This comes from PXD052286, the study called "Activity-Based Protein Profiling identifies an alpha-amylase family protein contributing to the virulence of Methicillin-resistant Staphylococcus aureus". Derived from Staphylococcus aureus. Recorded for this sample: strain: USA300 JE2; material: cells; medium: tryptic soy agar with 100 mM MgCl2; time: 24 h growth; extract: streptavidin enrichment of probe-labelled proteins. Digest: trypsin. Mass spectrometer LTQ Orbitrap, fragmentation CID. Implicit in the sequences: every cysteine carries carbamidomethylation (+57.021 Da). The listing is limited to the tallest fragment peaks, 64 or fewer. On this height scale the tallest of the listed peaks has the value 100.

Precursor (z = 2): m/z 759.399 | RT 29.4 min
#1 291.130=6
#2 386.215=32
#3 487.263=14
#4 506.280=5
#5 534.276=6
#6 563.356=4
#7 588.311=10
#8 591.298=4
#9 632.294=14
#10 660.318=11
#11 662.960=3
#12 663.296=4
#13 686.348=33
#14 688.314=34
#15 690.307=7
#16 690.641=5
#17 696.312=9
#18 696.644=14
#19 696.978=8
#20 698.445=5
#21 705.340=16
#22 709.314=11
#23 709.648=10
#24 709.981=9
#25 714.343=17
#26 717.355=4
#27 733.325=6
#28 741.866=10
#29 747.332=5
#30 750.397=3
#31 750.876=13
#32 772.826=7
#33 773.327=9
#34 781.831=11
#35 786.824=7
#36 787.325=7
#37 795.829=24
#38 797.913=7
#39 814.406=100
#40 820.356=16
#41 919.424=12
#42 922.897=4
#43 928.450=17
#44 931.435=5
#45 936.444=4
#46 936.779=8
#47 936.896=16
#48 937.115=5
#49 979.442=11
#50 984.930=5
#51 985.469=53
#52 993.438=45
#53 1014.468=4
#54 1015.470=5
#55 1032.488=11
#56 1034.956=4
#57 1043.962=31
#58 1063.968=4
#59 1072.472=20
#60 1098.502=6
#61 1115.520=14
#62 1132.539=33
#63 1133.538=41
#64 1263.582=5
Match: GITITIVSNNNESR (90%)
Mods: none
Molecular formula: C62H108N20O24
Share of listed intensity explained: 5%
Bond coverage: 3 of 13
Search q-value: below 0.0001
Residues the ladder does not order: G1-I6, N9-R14
Matched peaks:
#1 291.130=6 n/a
#2 386.215=32 n/a
#3 487.263=14 n/a
#4 506.280=5 n/a
#5 534.276=6 n/a
#6 563.356=4 n/a
#7 588.311=10 n/a
#8 591.298=4 n/a
#9 632.294=14 n/a
#10 660.318=11 n/a
#11 662.960=3 n/a
#12 663.296=4 n/a
#13 686.348=33 n/a
#14 688.314=34 n/a
#15 690.307=7 n/a
#16 690.641=5 n/a
#17 696.312=9 n/a
#18 696.644=14 n/a
#19 696.978=8 n/a
#20 698.445=5 b7
#21 705.340=16 n/a
#22 709.314=11 n/a
#23 709.648=10 n/a
#24 709.981=9 n/a
#25 714.343=17 n/a
#26 717.355=4 n/a
#27 733.325=6 y6
#28 741.866=10 n/a
#29 747.332=5 n/a
#30 750.397=3 p-18(2+)
#31 750.876=13 n/a
#32 772.826=7 n/a
#33 773.327=9 n/a
#34 781.831=11 n/a
#35 786.824=7 n/a
#36 787.325=7 n/a
#37 795.829=24 n/a
#38 797.913=7 n/a
#39 814.406=100 n/a
#40 820.356=16 y7
#41 919.424=12 y8
#42 922.897=4 n/a
#43 928.450=17 n/a
#44 931.435=5 n/a
#45 936.444=4 n/a
#46 936.779=8 n/a
#47 936.896=16 n/a
#48 937.115=5 n/a
#49 979.442=11 n/a
#50 984.930=5 n/a
#51 985.469=53 n/a
#52 993.438=45 n/a
#53 1014.468=4 n/a
#54 1015.470=5 n/a
#55 1032.488=11 n/a
#56 1034.956=4 n/a
#57 1043.962=31 n/a
#58 1063.968=4 n/a
#59 1072.472=20 n/a
#60 1098.502=6 n/a
#61 1115.520=14 n/a
#62 1132.539=33 n/a
#63 1133.538=41 n/a
#64 1263.582=5 n/a